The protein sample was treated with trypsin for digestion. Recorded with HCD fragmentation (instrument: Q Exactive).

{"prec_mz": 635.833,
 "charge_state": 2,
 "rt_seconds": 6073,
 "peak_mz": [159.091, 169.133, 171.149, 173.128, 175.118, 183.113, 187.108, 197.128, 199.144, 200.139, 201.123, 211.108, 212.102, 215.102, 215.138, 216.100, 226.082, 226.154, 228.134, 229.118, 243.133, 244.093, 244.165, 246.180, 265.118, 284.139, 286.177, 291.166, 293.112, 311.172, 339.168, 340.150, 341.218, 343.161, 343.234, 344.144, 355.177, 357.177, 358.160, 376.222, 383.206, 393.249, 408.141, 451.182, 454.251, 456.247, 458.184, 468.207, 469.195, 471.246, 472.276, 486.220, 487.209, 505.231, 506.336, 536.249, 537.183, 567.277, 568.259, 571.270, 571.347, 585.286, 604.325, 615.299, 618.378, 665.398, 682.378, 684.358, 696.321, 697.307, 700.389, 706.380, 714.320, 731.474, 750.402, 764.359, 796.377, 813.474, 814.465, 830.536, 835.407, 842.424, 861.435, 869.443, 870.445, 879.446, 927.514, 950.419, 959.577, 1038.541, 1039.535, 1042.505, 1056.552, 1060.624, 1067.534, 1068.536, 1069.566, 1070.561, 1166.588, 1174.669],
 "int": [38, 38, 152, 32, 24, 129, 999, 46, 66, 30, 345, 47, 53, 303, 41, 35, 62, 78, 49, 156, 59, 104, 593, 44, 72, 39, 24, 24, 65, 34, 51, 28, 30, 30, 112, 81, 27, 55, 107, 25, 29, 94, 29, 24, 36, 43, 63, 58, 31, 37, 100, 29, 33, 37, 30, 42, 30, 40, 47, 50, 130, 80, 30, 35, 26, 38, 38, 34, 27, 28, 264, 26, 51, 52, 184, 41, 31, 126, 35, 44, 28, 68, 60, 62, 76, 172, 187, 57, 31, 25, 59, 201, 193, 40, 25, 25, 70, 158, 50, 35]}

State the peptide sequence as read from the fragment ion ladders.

Neutral precursor mass: 1269.651 Da, from m/z 635.833 at charge 2+.

Start at 19.018 (water plus a proton) and follow the y series from the C-terminus:
y2 244.165: +225.147 = possibly K + P (order not shown)
y3 343.234: +99.069 = V
y4 472.276: +129.042 = E
y5 571.347: +99.071 = V
y6 700.389: +129.042 = E
y7 813.474: +113.085 = L/I
y8 927.514: +114.040 = N
y9 1056.552: +129.038 = E
From the final y ion to the whole peptide (MH+): 214.11 = possibly D + V (order not shown)

b ladder from the N-terminus, baseline proton = 1.007:
b2 215.102: +214.095 = possibly D + V (order not shown)
b3 344.144: +129.042 = E
b4 458.184: +114.040 = N
b5 571.270: +113.086 = L/I

Reading, N- to C-terminus: [214.095]ENLEVEV[225.147] (unresolved stretches are given as masses). L stands for leucine or isoleucine, which have the same mass.

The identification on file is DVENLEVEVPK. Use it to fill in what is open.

214.095 = DV (calculated 214.095)
225.147 = PK (calculated 225.148)
Whole peptide: calculated 1269.645 Da, measured 1269.651.

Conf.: 99%
Assignments:
169.133: internal-VP-CO
187.108: a2
197.128: internal-VP
200.139: internal-NL-CO
201.123: internal-VE-CO
211.108: internal-VE-H2O
215.102: b2
215.138: internal-LE-CO
216.100: internal-EN-CO
226.082: internal-EN-H2O
226.154: y2-H2O
228.134: internal-NL
229.118: internal-VE
243.133: internal-LE
244.093: internal-EN
244.165: y2
286.177: y5²⁺
339.168: internal-ENL-H2O
340.150: internal-EVE-H2O
343.161: internal-VEN
343.234: y3
344.144: b3
357.177: internal-ENL
358.160: internal-EVE
456.247: internal-VENL
458.184: b4
471.246: internal-LEVE
472.276: y4
486.220: internal-ENLE
571.270: b5
571.347: y5
682.378: y6-H2O
700.389: y6
813.474: y7
927.514: y8
1038.541: y9-H2O
1039.535: y9-NH3
1056.552: y9